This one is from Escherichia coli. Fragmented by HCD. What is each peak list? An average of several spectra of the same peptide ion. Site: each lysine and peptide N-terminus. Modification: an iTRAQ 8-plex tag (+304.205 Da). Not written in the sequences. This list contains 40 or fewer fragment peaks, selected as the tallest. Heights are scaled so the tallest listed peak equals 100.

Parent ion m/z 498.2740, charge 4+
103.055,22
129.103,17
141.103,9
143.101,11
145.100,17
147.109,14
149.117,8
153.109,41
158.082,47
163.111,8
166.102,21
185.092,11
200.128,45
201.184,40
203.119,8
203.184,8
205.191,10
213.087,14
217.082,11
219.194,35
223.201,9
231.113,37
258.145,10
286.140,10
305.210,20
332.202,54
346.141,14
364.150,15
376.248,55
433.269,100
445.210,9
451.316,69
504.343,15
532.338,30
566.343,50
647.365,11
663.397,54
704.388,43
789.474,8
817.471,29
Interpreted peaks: internal-PD-CO = 185.092 | internal-PD = 213.087 | internal-TD = 217.082 | internal-N[Deamidated]GL = 286.140 | tag ion = 305.210 | y3++ = 332.202 | internal-FTD-H2O = 346.141 | internal-FTD = 364.150 | b1+ = 376.248 | b2+ = 433.269 | y1+ = 451.316 | a3+ = 504.343 | b3+ = 532.338 | y2+ = 566.343 | b4+ = 647.365 | y3+ = 663.397 | b5+ = 704.388 | a6+ = 789.474 | b6+ = 817.471
Plausible peptides:
1) AGVN[Deamidated]GLFTDFPDK (99%)
Modifications: deamidation on N4
Explained intensity: 59%
Source protein: Glycerophosphodiester phosphodiesterase, periplasmic (glpQ, P09394)
Position in protein: 338-350
Protein's organism: Escherichia coli